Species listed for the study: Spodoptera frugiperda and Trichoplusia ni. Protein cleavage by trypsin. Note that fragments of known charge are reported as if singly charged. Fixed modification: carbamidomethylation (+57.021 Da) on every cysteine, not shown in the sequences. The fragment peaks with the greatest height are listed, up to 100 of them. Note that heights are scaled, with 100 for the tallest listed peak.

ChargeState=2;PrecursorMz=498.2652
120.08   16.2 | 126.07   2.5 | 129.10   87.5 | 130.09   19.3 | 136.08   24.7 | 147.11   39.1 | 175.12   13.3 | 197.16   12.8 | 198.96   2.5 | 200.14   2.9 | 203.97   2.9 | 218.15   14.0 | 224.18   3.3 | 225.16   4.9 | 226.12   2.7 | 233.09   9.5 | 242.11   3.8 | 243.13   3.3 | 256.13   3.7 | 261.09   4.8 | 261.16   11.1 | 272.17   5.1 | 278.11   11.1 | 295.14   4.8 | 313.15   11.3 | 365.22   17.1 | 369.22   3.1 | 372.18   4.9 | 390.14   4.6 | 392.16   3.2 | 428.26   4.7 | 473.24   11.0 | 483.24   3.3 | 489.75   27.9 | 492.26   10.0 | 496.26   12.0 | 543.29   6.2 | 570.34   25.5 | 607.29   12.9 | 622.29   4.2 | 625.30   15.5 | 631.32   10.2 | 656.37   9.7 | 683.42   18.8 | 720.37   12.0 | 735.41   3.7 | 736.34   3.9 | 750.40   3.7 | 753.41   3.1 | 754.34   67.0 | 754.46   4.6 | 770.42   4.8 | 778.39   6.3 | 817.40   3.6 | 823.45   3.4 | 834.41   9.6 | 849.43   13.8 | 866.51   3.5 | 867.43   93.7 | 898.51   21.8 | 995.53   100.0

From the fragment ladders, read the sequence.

For the precursor at m/z 498.2652 in charge state 2+, the neutral mass is 994.516 Da.

y series from the C-terminal end, starting value H2O + H+ (19.018):
y1 147.11: +128.09 = K
y2 218.15: +71.04 = A
y3 365.22: +147.07 = F
y4 496.26: +131.04 = M
y5 625.30: +129.04 = E
y6 754.34: +129.04 = E
y7 867.43: +113.09 = L/I
Going from the last y ion to the whole peptide (MH+): 128.09 = K

With a proton (1.007) as the starting point, the b ladder from the N-terminus reads:
b 631.32: +630.31 = a stretch that the mass alone does not identify
b 778.39: +147.07 = F
b 849.43: +71.04 = A
Final b -> MH+ less water: 128.08 = K

The peptide matched here is KLEEMFAK; its mass is calculated as 994.516 Da. Telling L from I takes more than these masses.

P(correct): 99%
Annotated peaks: immonium F = 120.08, y1-H2O = 129.10, y1-NH3 = 130.09, y1 = 147.11, y2-H2O = 200.14, y2 = 218.15, b2-H2O = 224.18, b2-NH3 = 225.16, int LE = 243.13, y5 2+ = 313.15, y3 = 365.22, int LEE = 372.18, int EEM = 390.14, b4-NH3 = 483.24, precursor-NH3 2+ = 489.75, y4 = 496.26, y5-H2O = 607.29, y5 = 625.30, b5 = 631.32, y6-H2O = 736.34, y6 = 754.34, b6 = 778.39, b7 = 849.43, y7 = 867.43, precursor = 995.53